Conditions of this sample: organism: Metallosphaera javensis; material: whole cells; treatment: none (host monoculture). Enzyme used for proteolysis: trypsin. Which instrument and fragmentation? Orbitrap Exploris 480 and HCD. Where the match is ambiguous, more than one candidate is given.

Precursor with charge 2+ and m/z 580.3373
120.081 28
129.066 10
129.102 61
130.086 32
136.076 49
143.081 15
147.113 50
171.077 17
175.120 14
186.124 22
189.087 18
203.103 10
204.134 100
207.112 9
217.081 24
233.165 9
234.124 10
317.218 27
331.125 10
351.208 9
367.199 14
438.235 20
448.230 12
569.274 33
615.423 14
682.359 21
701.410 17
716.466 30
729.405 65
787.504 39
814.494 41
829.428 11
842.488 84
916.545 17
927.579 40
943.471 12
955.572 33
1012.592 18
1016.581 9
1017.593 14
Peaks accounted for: 175.120 is y1+ | 615.423 is y5+ | 716.466 is y6+ | 787.504 is y7+ | 916.545 is y8+ | 1017.593 is y9+ | 143.081 is b2+
Rank 1: AATEATTLILR
Match probability: 0.90
Other contenders: none in contention
PTMs: none
Intensity explained: 13%
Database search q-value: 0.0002
Observed mass: 1158.660 Da